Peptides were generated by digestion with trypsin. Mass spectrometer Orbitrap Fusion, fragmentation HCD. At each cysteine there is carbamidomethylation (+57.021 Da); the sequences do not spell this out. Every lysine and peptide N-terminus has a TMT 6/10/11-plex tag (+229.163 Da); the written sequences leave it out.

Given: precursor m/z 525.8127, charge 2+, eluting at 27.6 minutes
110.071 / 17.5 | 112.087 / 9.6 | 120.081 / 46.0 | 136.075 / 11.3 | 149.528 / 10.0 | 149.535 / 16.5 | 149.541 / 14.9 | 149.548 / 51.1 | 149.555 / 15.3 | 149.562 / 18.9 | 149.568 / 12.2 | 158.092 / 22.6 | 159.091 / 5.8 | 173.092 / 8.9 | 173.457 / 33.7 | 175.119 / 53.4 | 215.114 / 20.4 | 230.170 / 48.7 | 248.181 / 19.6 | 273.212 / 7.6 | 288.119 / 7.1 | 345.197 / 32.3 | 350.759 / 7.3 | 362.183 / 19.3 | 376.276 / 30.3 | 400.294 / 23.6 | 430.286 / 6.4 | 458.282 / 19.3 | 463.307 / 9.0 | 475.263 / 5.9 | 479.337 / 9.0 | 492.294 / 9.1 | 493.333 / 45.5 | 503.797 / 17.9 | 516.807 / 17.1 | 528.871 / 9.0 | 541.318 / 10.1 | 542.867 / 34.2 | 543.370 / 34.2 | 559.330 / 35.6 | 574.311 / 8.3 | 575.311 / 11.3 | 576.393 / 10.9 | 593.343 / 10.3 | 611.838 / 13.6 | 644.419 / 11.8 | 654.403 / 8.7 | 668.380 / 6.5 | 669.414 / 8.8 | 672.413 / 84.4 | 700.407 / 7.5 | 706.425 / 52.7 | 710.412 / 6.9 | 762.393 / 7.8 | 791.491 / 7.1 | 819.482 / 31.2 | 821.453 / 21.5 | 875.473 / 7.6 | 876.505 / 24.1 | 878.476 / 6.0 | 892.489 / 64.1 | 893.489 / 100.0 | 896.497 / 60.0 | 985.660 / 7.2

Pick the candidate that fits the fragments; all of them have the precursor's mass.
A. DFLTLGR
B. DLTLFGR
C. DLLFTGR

Choice B (DLTLFGR). The number of matched b and y ions is 5 for A, 10 for B and 7 for C.

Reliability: firm
Annotated peaks:
112.09 R-NH3 immonium
120.08 F immonium
158.09 y1-NH3
175.12 y1
215.11 y2-NH3
230.17 intact tag
345.20 b1
362.18 y3-NH3
430.29 a2
458.28 b2
475.26 y4-NH3
492.29 y4
516.81 parent-H2O++
541.32 b3-H2O
559.33 b3
593.34 y5
644.42 a4
654.40 b4-H2O
672.41 b4
706.43 y6
791.49 a5
819.48 b5
876.51 b6